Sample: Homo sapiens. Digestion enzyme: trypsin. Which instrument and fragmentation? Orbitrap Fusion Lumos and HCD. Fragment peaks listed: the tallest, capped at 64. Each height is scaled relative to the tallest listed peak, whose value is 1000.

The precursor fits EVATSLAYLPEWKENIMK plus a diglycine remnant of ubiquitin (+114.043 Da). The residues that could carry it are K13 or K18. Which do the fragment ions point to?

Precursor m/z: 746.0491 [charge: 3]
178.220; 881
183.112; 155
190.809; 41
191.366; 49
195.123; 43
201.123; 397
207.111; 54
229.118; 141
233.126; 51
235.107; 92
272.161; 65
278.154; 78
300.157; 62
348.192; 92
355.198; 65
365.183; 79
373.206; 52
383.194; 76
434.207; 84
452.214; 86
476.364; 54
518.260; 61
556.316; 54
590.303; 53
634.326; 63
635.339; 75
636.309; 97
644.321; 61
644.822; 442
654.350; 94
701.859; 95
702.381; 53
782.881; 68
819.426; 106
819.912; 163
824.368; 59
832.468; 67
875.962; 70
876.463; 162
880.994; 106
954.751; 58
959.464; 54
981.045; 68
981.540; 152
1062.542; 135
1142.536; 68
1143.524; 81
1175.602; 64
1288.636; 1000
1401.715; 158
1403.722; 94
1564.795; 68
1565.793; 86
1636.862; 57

K13 is the modified position, so the peptide reads EVATSLAYLPEWK(gg)ENIMK. Localization to K13 is in line with y2 at 278.154 and y5 at 634.326; localization to K18 is not.

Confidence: near certain
Annotation:
a2 201.123
int AY-CO 207.111
b2 229.118
int AY 235.107
a3 272.161
y2 278.154
b3 300.157
int LAY 348.192
int ATSL 373.206
b4-H2O 383.194
y5 634.326
y9-NH3++ 636.309
y9++ 644.822
b7-H2O 654.350
y11++ 782.881
y6 876.463
y7 1062.542
y9 1288.636
y10 1401.715
y11 1564.795
y11 13C 1565.793